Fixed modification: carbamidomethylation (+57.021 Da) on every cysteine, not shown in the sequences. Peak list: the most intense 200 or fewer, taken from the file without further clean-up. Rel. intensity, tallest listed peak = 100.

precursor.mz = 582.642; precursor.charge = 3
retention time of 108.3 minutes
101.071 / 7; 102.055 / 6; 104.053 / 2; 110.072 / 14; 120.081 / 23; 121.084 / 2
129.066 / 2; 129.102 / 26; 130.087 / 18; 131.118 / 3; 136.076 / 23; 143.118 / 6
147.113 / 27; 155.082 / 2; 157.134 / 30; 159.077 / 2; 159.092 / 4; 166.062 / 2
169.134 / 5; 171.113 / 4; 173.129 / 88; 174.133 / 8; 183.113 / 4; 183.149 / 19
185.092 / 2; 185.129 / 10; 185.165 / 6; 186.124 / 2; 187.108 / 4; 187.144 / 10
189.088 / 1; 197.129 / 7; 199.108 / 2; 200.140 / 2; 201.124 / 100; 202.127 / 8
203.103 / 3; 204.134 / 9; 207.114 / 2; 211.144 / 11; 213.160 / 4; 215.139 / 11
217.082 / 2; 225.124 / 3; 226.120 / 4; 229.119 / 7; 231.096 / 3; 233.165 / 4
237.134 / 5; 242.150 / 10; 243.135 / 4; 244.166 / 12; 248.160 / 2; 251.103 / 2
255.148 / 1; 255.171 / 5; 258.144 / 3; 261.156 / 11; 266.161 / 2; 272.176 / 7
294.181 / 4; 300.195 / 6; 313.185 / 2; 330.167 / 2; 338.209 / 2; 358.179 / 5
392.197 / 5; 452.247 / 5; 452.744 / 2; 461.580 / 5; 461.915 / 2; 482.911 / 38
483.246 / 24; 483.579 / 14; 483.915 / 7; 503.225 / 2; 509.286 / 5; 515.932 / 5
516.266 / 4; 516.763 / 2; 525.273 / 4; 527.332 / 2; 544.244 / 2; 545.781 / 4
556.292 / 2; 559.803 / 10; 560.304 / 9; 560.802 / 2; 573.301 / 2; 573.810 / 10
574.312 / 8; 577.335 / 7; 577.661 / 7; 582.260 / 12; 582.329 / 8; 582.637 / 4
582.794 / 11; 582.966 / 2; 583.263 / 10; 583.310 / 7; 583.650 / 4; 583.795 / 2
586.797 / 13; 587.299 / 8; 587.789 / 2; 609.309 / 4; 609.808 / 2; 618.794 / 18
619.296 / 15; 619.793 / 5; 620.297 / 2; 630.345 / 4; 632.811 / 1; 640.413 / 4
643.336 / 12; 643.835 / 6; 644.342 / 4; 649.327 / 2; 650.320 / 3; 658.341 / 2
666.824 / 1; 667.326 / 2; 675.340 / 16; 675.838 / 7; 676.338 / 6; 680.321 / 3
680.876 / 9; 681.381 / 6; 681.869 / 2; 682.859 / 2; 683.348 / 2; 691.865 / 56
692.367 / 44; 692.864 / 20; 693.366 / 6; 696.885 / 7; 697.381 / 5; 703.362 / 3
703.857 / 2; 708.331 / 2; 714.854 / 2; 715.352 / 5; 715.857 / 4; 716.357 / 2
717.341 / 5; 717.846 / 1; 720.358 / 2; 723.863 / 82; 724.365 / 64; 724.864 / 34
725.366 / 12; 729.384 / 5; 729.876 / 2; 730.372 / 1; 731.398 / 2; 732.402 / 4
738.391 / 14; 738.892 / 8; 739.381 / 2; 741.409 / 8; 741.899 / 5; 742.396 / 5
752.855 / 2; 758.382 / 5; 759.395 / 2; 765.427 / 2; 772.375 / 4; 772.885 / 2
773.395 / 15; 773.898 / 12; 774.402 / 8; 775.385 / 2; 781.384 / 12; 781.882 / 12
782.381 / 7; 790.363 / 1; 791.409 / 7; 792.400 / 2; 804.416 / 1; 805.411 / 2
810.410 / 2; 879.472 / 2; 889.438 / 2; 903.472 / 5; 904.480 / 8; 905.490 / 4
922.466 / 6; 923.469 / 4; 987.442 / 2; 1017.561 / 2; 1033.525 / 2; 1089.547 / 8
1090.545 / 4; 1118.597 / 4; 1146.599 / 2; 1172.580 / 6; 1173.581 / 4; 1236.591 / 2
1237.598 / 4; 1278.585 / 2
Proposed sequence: SLVPLM(+15.99)GEVRQQMGGK
Assignment confidence: 0.99
PTMs: oxidation on M6
Formula: C73H128N22O23S2
Intensity explained: 63%
Species: Homo sapiens
Measured neutral mass: 1744.904 Da
Fragment assignments: 101.071 -> immonium Q; 102.055 -> immonium E; 104.053 -> immonium M; 129.102 -> y1-H2O; 130.087 -> y1-NH3; 147.113 -> y1; 169.134 -> internal VP-CO; 173.129 -> a2; 174.133 -> a2 isotope; 183.113 -> b2-H2O; 183.149 -> internal PL-CO; 185.165 -> internal LV-CO; 186.124 -> y2-H2O; 187.108 -> y2-NH3; 197.129 -> internal VP; 201.124 -> b2; 202.127 -> b2 isotope; 204.134 -> y2; 211.144 -> internal PL; 213.160 -> internal LV; 229.119 -> internal EV; 261.156 -> y3; 300.195 -> b3; 358.179 -> internal PLM(+15.99); 392.197 -> y4; 452.247 -> y8++; 452.744 -> y8++ isotope; 482.911 -> y13+++; 483.246 -> y13+++ isotope; 483.579 -> y13+++ 2nd isotope; 483.915 -> y13+++ 3rd isotope; 503.225 -> y5-NH3; 515.932 -> y14+++; 516.266 -> y14+++ isotope; 544.244 -> internal PLM(+15.99)GE; 582.637 -> precursor+++; 582.966 -> precursor+++ isotope; 586.797 -> y11-CH4SO++; 587.299 -> y11-CH4SO++ isotope; 618.794 -> y11++; 619.296 -> y11++ isotope; 619.793 -> y11++ 2nd isotope; 620.297 -> y11++ 3rd isotope; 643.336 -> y12-CH4SO++; 643.835 -> y12-CH4SO++ isotope; 644.342 -> y12-CH4SO++ 2nd isotope; 666.824 -> y12-NH3++; 667.326 -> y12-NH3++ isotope; 675.340 -> y12++; 675.838 -> y12++ isotope; 676.338 -> y12++ 2nd isotope; 691.865 -> y13-CH4SO++; 692.367 -> y13-CH4SO++ isotope; 692.864 -> y13-CH4SO++ 2nd isotope; 693.366 -> y13-CH4SO++ 3rd isotope; 714.854 -> y13-H2O++; 715.352 -> y13-NH3++; 715.857 -> y13-NH3++ isotope; 716.357 -> y13-NH3++ 2nd isotope; 723.863 -> y13++; 724.365 -> y13++ isotope; 724.864 -> y13++ 2nd isotope; 725.366 -> y13++ 3rd isotope; 773.395 -> y14++; 773.898 -> y14++ isotope; 774.402 -> y14++ 2nd isotope; 791.409 -> b15-H2O++; 804.416 -> y7; 1089.547 -> y10; 1090.545 -> y10 isotope; 1172.580 -> y11-CH4SO; 1173.581 -> y11-CH4SO isotope; 1236.591 -> y11

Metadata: Source organism: Homo sapiens. Sample conditions: method: Q Exactive, LC-MS/MS. The protein sample was treated with trypsin for digestion. Fragmentation method: HCD.